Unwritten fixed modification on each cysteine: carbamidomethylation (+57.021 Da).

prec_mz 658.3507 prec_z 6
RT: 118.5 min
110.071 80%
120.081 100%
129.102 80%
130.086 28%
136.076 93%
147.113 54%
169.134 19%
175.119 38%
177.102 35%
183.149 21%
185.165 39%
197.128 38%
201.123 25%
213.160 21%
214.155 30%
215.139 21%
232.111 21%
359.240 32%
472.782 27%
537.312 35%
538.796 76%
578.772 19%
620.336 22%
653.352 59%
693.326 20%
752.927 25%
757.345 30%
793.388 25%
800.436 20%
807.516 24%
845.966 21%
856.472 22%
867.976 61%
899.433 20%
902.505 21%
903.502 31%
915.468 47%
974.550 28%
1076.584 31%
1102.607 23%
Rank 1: HYLHIIESKPLYPVIYDSNGVVLSMPPIINGNHSK
Posterior probability: 60%
Next best: something else (40%)
Explained peaks: imm(H) = 110.071, y1-H2O = 129.102, y1-NH3 = 130.086, imm(Y) = 136.076, y1 = 147.113, y3-H2O 2+ = 177.102, y10 2+ = 538.796, b14 2+ = 845.966, b15 2+ = 902.505, y10 = 1076.584

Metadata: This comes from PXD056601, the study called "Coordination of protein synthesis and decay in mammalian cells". Sample: Mus musculus. Digest: trypsin. Spectra were acquired by HCD fragmentation; the instrument was Orbitrap Exploris 480.